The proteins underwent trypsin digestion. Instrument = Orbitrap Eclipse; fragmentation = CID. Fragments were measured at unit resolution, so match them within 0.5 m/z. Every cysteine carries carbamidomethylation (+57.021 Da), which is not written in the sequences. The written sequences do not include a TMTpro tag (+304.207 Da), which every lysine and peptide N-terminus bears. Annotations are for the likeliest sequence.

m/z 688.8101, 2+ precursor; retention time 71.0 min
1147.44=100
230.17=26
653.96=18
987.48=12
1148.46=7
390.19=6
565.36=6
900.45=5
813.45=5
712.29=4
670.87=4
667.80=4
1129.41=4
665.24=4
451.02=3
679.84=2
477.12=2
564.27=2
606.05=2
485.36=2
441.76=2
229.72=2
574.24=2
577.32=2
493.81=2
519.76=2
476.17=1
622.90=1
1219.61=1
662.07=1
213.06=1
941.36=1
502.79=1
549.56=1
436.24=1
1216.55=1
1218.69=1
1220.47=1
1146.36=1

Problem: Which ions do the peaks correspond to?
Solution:
y2	230.17
y3	390.19
y4	477.12
y5	564.27
y6	665.24
b2	565.36
b3	712.29
b4	813.45
b5	900.45
b6	987.48
b7	1147.44
b7-18	1129.41
precursor-18^2	679.84
b7 isotope	1148.46

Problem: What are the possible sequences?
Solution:
1. MEFTSSCPN (confidence 0.99)

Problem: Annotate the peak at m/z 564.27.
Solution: The ion y5 accounts for m/z 564.27: the last 5 residues (SSCPN), charge 1+.